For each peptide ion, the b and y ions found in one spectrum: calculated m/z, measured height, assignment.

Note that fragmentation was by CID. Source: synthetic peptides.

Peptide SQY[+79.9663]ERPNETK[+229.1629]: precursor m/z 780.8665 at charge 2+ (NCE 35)
[372.639,4%] = b5^2+, [376.276,24%] = y1, [409.234,2%] = y5^2+, [459.128,12%] = b3
[477.323,42%] = y2, [478.187,13%] = b7^2+, [487.285,67%] = y6^2+, [542.708,11%] = b8^2+
[551.806,11%] = y7^2+, [588.170,15%] = b4, [593.232,3%] = b9^2+, [606.366,20%] = y3
[673.321,39%] = y8^2+, [720.409,37%] = y4, [737.350,44%] = y9^2+, [744.271,100%] = b5
[817.462,80%] = y5, [841.324,5%] = b6, [955.367,11%] = b7, [973.563,18%] = y6
[1084.410,30%] = b8, [1102.605,7%] = y7, [1185.457,8%] = b9, [1345.635,3%] = y8

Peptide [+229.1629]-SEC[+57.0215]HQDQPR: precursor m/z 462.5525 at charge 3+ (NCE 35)
[175.119,11%] = y1, [272.172,26%] = y2, [317.202,2%] = b1, [322.162,7%] = y5^2+
[372.171,45%] = b4^2+, [390.691,16%] = y6^2+, [400.230,93%] = y3, [436.200,94%] = b5^2+
[446.245,98%] = b2, [470.706,32%] = y7^2+, [493.714,94%] = b6^2+, [515.257,93%] = y4
[535.228,5%] = y8^2+, [557.743,33%] = b7^2+, [606.275,60%] = b3, [643.316,100%] = y5
[743.334,27%] = b4, [780.375,5%] = y6

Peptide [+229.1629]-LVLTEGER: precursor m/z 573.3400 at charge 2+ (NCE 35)
[175.119,22%] = y1, [304.162,1%] = y2, [343.254,44%] = b1, [361.183,83%] = y3
[442.323,40%] = b2, [490.226,5%] = y4, [555.407,43%] = b3, [591.273,14%] = y5
[656.454,27%] = b4, [704.357,34%] = y6, [785.497,100%] = b5, [803.426,60%] = y7
[842.518,14%] = b6, [971.561,62%] = b7

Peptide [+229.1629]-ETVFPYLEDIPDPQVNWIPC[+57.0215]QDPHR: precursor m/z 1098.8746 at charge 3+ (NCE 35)
[359.213,1%] = b1, [409.231,16%] = y3, [460.260,2%] = b2, [524.258,2%] = y4
[559.329,7%] = b3, [652.316,3%] = y5, [661.807,1%] = y10^2+, [706.397,21%] = b4
[711.341,2%] = y11^2+, [803.450,2%] = b5, [812.347,3%] = y6, [823.896,27%] = y13^2+
[881.410,2%] = y14^2+, [909.400,100%] = y7, [929.936,27%] = y15^2+, [966.513,9%] = b6
[1022.484,13%] = y8, [1079.597,5%] = b7, [1208.563,11%] = y9, [1295.113,1%] = y21^2+
[1322.606,13%] = y10, [1323.667,33%] = b9, [1418.182,2%] = y23^2+, [1421.674,4%] = y11
[1436.751,63%] = b10, [1468.705,1%] = y24^2+, [1533.804,2%] = b11, [1560.752,3%] = b24^2+
[1646.786,4%] = y13, [1648.831,38%] = b12, [1761.813,1%] = y14, [1858.865,8%] = y15
[1873.942,2%] = b14, [1973.010,2%] = b15

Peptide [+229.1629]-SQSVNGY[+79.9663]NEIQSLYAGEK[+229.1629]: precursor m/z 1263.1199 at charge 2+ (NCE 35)
[376.276,40%] = y1, [445.261,18%] = b2, [505.318,10%] = y2, [532.293,24%] = b3
[562.340,68%] = y3, [619.353,3%] = y9^2+, [631.361,32%] = b4, [633.377,66%] = y4
[683.874,9%] = y10^2+, [740.896,2%] = y11^2+, [745.404,42%] = b5, [796.440,97%] = y5
[802.426,9%] = b6, [862.411,5%] = y12^2+, [890.921,1%] = y13^2+, [909.524,31%] = y6
[947.943,7%] = y14^2+, [996.556,88%] = y7, [997.477,45%] = y15^2+, [1045.455,22%] = b7
[1105.022,6%] = y17^2+, [1124.615,100%] = y8, [1159.498,25%] = b8, [1237.699,50%] = y9
[1288.541,34%] = b9, [1366.742,21%] = y10, [1401.625,45%] = b10, [1480.785,22%] = y11
[1529.683,36%] = b11, [1616.715,3%] = b12, [1723.814,3%] = y12, [1729.800,10%] = b13
[1780.836,22%] = y13, [1892.863,18%] = b14, [1894.879,29%] = y14, [1963.900,22%] = b15
[1993.947,5%] = y15

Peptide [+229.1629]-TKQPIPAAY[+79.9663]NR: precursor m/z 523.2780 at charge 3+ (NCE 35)
[175.119,4%] = y1, [230.160,3%] = b2^2+, [289.162,3%] = y2, [294.189,2%] = b3^2+
[331.218,1%] = b1, [342.716,11%] = b4^2+, [386.163,57%] = y6^2+, [399.258,100%] = b5^2+
[447.784,2%] = b6^2+, [459.313,15%] = b2, [483.303,7%] = b7^2+, [491.231,18%] = y8^2+
[518.821,2%] = b8^2+, [532.192,3%] = y3, [587.371,12%] = b3, [603.229,2%] = y4
[619.308,2%] = y10^2+, [674.266,1%] = y5, [697.358,5%] = b10^2+, [771.319,71%] = y6
[797.508,17%] = b5, [981.455,1%] = y8

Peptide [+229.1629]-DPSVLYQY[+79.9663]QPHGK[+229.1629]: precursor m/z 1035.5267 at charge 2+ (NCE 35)
[345.197,70%] = b1, [376.276,34%] = y1, [433.297,39%] = y2, [442.250,3%] = b2
[519.752,4%] = y6^2+, [529.282,16%] = b3, [570.356,11%] = y3, [583.781,4%] = y7^2+
[628.350,33%] = b4, [665.313,10%] = y8^2+, [667.409,77%] = y4, [721.855,10%] = y9^2+
[741.434,59%] = b5, [771.389,8%] = y10^2+, [795.467,23%] = y5, [814.905,50%] = y11^2+
[819.382,6%] = b11^2+, [847.893,25%] = b12^2+, [863.432,99%] = y12^2+, [904.498,51%] = b6
[1166.556,12%] = y7, [1275.586,12%] = b8, [1329.619,48%] = y8, [1403.645,42%] = b9
[1442.703,41%] = y9, [1500.697,6%] = b10, [1541.771,9%] = y10, [1628.803,30%] = y11
[1637.756,15%] = b11, [1694.778,10%] = b12, [1725.856,100%] = y12

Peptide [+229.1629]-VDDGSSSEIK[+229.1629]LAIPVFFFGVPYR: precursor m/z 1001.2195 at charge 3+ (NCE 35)
[329.239,1%] = b1, [435.235,6%] = y3, [443.235,1%] = y7^2+, [444.266,7%] = b2
[559.292,21%] = b3, [591.325,2%] = y5, [703.346,1%] = b5, [738.901,29%] = b10^2+
[795.443,31%] = b11^2+, [830.962,75%] = b12^2+, [877.410,1%] = b7, [885.462,3%] = y7
[887.504,100%] = b13^2+, [936.030,2%] = b14^2+, [942.061,7%] = y14^2+, [985.564,4%] = b15^2+
[1006.453,3%] = b8, [1032.530,3%] = y8, [1059.098,2%] = b16^2+, [1106.640,3%] = y17^2+
[1119.537,4%] = b9, [1131.599,2%] = y9, [1132.633,5%] = b17^2+, [1206.167,2%] = b18^2+
[1222.183,39%] = y20^2+, [1228.651,64%] = y10, [1234.677,6%] = b19^2+, [1279.696,17%] = y21^2+
[1284.212,4%] = b20^2+, [1337.210,11%] = y22^2+, [1341.735,12%] = y11, [1412.772,12%] = y12
[1414.270,14%] = b22^2+, [1525.857,7%] = y13, [1660.916,2%] = b12, [1774.000,2%] = b13

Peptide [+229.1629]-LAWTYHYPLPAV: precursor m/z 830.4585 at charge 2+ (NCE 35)
[286.176,19%] = y3, [343.254,4%] = b1, [399.260,1%] = y4, [414.291,5%] = b2
[496.313,14%] = y5, [501.274,34%] = b6^2+, [582.806,54%] = b7^2+, [600.371,13%] = b3
[623.816,1%] = y10^2+, [631.332,20%] = b8^2+, [659.376,12%] = y6, [687.874,100%] = b9^2+
[701.418,6%] = b4, [736.400,9%] = b10^2+, [771.919,35%] = b11^2+, [796.435,3%] = y7
[864.482,14%] = b5, [959.499,2%] = y8, [1001.541,35%] = b6, [1164.604,70%] = b7
[1246.625,1%] = y10, [1317.663,2%] = y11, [1374.741,20%] = b9

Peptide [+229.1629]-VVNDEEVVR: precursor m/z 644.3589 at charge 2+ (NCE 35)
[274.187,2%] = y2, [329.239,24%] = b1, [373.256,23%] = y3, [428.307,12%] = b2
[502.298,29%] = y4, [542.350,9%] = b3, [631.341,100%] = y5, [657.377,95%] = b4
[746.368,5%] = y6, [786.419,31%] = b5, [860.411,17%] = y7, [915.462,50%] = b6
[959.479,44%] = y8, [1014.531,34%] = b7, [1113.599,30%] = b8

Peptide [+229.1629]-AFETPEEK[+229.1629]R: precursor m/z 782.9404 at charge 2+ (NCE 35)
[301.207,38%] = b1, [395.735,3%] = y4^2+, [444.261,16%] = y5^2+, [448.276,20%] = b2
[494.785,7%] = y6^2+, [532.377,100%] = y2, [559.306,5%] = y7^2+, [577.318,98%] = b3
[632.840,16%] = y8^2+, [661.419,38%] = y3, [678.366,60%] = b4, [695.885,47%] = b8^2+
[775.419,23%] = b5, [790.462,2%] = y4, [887.515,74%] = y5, [904.461,40%] = b6
[988.562,76%] = y6, [1033.504,93%] = b7, [1117.605,26%] = y7, [1264.673,27%] = y8
[1390.762,28%] = b8